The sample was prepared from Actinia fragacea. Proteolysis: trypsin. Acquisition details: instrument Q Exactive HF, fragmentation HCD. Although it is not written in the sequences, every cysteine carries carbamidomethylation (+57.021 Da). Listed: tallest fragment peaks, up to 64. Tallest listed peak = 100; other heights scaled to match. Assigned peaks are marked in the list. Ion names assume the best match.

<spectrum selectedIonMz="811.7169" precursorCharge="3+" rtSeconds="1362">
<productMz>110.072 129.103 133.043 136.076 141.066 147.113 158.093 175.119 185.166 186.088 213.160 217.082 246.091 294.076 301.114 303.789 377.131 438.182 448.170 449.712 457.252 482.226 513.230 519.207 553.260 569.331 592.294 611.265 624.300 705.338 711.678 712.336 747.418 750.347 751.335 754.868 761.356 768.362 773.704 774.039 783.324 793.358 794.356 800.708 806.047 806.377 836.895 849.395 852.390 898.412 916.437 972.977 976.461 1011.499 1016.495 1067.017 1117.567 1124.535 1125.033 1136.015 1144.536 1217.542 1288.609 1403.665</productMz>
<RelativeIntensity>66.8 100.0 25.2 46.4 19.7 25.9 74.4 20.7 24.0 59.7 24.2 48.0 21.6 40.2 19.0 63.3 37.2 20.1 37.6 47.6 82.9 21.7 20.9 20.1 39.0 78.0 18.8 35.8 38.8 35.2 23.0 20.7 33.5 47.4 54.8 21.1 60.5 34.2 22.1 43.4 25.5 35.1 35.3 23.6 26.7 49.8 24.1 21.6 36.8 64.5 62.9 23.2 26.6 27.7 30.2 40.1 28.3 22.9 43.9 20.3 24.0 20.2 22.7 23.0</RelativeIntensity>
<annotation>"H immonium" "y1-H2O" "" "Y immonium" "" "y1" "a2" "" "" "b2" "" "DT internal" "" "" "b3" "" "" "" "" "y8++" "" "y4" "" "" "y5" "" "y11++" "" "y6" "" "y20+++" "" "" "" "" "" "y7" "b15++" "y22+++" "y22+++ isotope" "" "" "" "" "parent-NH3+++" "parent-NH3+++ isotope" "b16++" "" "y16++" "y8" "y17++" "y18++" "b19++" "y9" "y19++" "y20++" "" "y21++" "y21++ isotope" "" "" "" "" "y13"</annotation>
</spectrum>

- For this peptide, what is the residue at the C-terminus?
  Residue: lysine (K).

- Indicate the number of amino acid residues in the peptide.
  It has 23 residues.

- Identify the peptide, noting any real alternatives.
  NADTSIKDGQGYTAIHHAAYGDK
Confidence in the match: 0.90